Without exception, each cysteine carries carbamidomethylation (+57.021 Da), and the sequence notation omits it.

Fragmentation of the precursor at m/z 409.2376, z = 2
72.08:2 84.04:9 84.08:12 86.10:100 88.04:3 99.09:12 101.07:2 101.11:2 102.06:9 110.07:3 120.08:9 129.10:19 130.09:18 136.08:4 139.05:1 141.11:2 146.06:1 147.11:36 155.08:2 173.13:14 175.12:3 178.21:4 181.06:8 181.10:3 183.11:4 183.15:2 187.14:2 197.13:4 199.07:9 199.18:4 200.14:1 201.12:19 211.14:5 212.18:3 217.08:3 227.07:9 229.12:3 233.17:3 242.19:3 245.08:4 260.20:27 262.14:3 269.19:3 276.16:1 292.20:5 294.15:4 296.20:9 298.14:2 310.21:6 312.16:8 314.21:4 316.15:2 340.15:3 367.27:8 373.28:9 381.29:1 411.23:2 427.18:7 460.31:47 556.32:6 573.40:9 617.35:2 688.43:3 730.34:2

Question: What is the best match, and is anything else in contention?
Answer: (+42.01)-SDLSLLK, very strong, 99%

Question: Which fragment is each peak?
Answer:
* 86.10 = L/I immonium
* 460.31 = y4
* 147.11 = y1
* 260.20 = y2
* 201.12 = LS internal
* 129.10 = y1-H2O
* 130.09 = y1-NH3
* 173.13 = LS-CO internal
* 84.08 = K-NH3 immonium
* 102.06 = a1
* 296.20 = LSL-H2O internal
* 373.28 = y3
* 573.40 = y5
* 227.07 = b2-H2O
* 427.18 = b4-H2O
* 183.11 = LS-H2O internal
* 245.08 = b2
* 314.21 = LSL internal
* 688.43 = y6
* 217.08 = a2
* 229.12 = DL internal
* 340.15 = b3-H2O
* 242.19 = y2-H2O
* 88.04 = D immonium
* 298.14 = DLS-H2O internal
* 316.15 = DLS internal
* 101.11 = K immonium